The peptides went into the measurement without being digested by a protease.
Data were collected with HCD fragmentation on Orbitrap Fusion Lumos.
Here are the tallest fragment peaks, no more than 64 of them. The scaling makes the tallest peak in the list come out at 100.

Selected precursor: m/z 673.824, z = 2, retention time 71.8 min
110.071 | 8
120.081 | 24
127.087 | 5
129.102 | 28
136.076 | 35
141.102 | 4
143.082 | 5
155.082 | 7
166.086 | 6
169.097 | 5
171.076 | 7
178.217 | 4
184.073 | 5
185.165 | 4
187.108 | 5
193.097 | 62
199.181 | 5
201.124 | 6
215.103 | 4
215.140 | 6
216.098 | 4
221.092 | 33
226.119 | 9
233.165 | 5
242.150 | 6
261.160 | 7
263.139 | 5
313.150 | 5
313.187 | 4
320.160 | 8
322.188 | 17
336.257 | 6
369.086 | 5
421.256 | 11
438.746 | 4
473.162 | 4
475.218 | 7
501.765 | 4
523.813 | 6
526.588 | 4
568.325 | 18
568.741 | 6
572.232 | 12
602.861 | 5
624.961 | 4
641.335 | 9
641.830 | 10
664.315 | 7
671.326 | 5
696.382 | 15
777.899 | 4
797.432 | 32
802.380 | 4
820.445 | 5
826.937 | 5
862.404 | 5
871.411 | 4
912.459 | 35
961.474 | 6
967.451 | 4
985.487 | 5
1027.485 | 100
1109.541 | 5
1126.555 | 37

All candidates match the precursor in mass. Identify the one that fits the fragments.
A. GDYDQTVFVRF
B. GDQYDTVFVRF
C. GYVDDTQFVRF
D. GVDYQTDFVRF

Choice C (GYVDDTQFVRF).

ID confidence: very strong
Peaks accounted for: y8 at 1027.49; a2 at 193.10; y9 at 1126.56; y7 at 912.46; immonium Y at 136.08; b2 at 221.09; y6 at 797.43; immonium F at 120.08; y4 at 568.33; y2 at 322.19; y5 at 696.38; y3 at 421.26; b3 at 320.16; y1 at 166.09; internal VD-CO at 187.11; internal YV at 263.14; internal VD at 215.10